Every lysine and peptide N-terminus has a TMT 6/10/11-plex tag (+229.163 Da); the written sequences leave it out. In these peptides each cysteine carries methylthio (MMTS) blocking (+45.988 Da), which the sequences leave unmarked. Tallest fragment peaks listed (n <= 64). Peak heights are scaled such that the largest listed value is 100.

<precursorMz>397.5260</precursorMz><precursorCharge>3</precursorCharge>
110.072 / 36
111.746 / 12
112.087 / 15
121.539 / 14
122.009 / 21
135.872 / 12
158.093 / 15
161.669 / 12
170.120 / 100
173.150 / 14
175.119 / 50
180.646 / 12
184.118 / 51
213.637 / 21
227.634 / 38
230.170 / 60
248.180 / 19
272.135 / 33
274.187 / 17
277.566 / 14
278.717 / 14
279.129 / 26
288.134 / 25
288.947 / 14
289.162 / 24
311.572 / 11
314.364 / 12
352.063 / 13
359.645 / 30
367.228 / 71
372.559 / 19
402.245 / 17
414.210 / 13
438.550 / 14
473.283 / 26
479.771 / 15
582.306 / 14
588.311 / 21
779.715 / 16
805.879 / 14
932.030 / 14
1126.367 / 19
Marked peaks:
imm(H) 110.072
imm(R-NH3) 112.087
y1-NH3 158.093
y1 175.119
b1^2 184.118
b2^2 227.634
cleaved tag 230.170
y2-NH3 272.135
y2 289.162
internal SCD 352.063
b4^2 359.645
b1 367.228
y3 402.245
y4 473.283
y5 588.311
Call: HSCDALNR (confident, 99%)
Modifications: only the fixed ones
Formula: C44[13C]4H80N15[15N]O15S2
Theoretical neutral mass: 1189.5535 Da
Explained intensity: 50%
Backbone bonds with an ion: 7 of 7
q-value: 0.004
Species: Oryctolagus cuniculus
Observed mass: 1189.556 Da
Stretches of unproven order: none

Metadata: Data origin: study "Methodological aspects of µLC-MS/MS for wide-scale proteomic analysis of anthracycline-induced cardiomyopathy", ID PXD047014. Material from Oryctolagus cuniculus was analysed. Enzyme used for proteolysis: trypsin. Mass spectrometer: Q Exactive. Fragmentation method: HCD.